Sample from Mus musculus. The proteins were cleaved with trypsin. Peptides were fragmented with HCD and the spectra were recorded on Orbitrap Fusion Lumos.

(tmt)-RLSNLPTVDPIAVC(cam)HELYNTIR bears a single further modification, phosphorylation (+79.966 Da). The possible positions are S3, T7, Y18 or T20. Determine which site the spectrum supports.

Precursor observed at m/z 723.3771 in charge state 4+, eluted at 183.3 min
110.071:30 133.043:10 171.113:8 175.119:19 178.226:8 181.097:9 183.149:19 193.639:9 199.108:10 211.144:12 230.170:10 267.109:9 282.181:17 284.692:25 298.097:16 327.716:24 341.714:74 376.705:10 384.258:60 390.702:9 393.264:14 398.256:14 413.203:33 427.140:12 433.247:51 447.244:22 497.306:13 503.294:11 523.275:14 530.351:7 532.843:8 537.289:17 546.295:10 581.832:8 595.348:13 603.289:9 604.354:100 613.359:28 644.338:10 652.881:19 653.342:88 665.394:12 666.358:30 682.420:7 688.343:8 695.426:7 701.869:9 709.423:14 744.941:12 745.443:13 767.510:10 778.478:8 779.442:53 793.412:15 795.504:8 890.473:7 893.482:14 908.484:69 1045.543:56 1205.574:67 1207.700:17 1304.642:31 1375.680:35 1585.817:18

S3 is the site: (tmt)-RLS(ph)NLPTVDPIAVC(cam)HELYNTIR. Take b4++ at 390.702, b5++ at 447.244 and b5 at 893.482: this evidence fits S3 and not T7. ion(s): b9++ at 653.342, y7 at 908.484 and y9 at 1205.574 | fits: S3 | does not fit: Y18. Ion(s) b9++ at 653.342, y7 at 908.484 and y9 at 1205.574: match for S3, no match for T20.

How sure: near certain
Explained peaks:
110.071,imm. H
133.043,imm. C(cam)
171.113,internal AV
175.119,y1
181.097,internal PT-H2O
183.149,internal LP-CO
193.639,b1++
199.108,internal PT
211.144,internal LP
230.170,cleaved tag
267.109,internal HE
282.181,internal PIA
284.692,b3-H3PO4++
298.097,internal C(cam)H
341.714,b4-H3PO4++
390.702,b4++
398.256,b5-H3PO4++
413.203,internal PTVD
427.140,internal C(cam)HE
447.244,b5++
497.306,b7-H3PO4++
503.294,y4
523.275,y8++
537.289,b7-H2O++
546.295,b7++
603.289,y9++
604.354,b9-H3PO4++
644.338,b9-H2O++
652.881,b10-H3PO4++
653.342,b9++
666.358,b3
682.420,b4-H3PO4
688.343,y11++
701.869,b10++
709.423,b11-H3PO4++
744.941,b12-H3PO4++
745.443,b12-H3PO4++ 13C
779.442,y6
793.412,y13++
795.504,b5-H3PO4
890.473,y7-H2O
893.482,b5
908.484,y7
1045.543,y8
1205.574,y9
1207.700,b9-H3PO4
1304.642,y10
1375.680,y11
1585.817,y13